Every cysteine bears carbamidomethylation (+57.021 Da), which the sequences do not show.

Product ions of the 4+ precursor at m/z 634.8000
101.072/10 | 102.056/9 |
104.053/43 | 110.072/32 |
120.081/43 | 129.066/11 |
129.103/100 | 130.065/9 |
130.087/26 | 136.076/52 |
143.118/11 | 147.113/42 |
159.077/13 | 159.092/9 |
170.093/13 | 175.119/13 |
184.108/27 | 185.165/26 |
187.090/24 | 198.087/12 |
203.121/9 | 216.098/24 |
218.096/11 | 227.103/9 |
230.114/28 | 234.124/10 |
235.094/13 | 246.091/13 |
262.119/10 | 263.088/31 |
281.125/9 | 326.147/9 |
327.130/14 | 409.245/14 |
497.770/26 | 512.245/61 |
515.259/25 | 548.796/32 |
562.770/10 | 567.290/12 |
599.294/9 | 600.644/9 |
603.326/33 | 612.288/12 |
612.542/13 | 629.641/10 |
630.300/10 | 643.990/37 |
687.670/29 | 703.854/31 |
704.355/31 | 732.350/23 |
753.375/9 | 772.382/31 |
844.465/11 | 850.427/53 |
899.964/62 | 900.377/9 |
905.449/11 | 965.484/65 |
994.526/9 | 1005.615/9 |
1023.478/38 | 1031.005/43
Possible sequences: {"AGTN(+0.98)MMMVGVHGPKTPCEEVYVK": "70%", "AGTNMMMVGVHGPKTPCEEVYVK via the M+1 peak": "25%"}
Source protein: Filamin-C (FLNC, Q14315) | Position in protein: 2663-2685 | Measured neutral mass: 2535.171 Da
Labelled peaks for the first candidate:
147.11  y1
409.25  y3
1023.48  y8
512.25  y8(2+)
562.77  y9(2+)
703.85  y12(2+)
772.38  y13(2+)
515.26  y13(3+)
850.43  y15(2+)
567.29  y15(3+)
899.96  y16(2+)
965.48  y17(2+)
643.99  y17(3+)
1031.01  y18(2+)
687.67  y18(3+)
129.07  b2
230.11  b3
129.10  y1-18
130.09  y1-17
327.13  b4-18
101.07  a2
630.30  precursor-18(4+)
159.08  GT internal
235.09  MM-28 internal
263.09  MM internal
102.06  imm(E)
104.05  imm(M)
110.07  imm(H)
136.08  imm(Y)
704.36  y12(2+) iso1

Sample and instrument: The sample analysed here came from Homo sapiens. Recorded for this sample: strain: K562; material: cytoplasmic fraction; extract: total protein; method: nanoLC-MS/MS Q Exactive Plus, data-dependent; fraction: unfractionated. Peptides were generated by digestion with trypsin. The method of fragmentation was HCD.